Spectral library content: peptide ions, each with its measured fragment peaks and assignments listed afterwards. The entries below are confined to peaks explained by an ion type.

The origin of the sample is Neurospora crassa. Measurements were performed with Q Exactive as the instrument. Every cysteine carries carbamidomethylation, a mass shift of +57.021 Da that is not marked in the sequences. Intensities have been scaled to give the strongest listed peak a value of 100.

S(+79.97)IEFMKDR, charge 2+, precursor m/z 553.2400
102.0555	21	imm E
104.0534	12	imm M
112.0874	19	imm R-17
120.0810	38	imm F
157.1096	9	y1-18
158.0926	65	y1-17
175.1192	100	y1
183.1128	21	b2-98
253.0956	12	a2
290.1461	11	y2
312.1554	31	b3-98
348.6766	7	y5^2
404.1910	15	y6-18^2
418.2427	15	y3
536.2501	25	EFMK internal
549.2828	26	y4
696.3509	44	y5
825.3890	27	y6
Assignment confidence: 99%

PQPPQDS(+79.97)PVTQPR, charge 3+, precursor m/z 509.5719
101.0714	21	imm Q
112.0874	26	imm R-17
158.0926	21	y1-17
175.1191	100	y1
198.1232	28	a2
208.1077	11	b2-18
209.0922	6	b2-17
226.1190	87	b2
255.1448	27	y2-17
272.1719	42	y2
323.1718	29	b3
400.2286	14	y3
438.1993	7	PPQD internal
501.2786	73	y4
553.7834	17	y10-98^2
600.3469	26	y5
602.3085	28	y11-98^2
697.4012	7	y6
881.4449	24	y8-98
Assignment confidence: 99%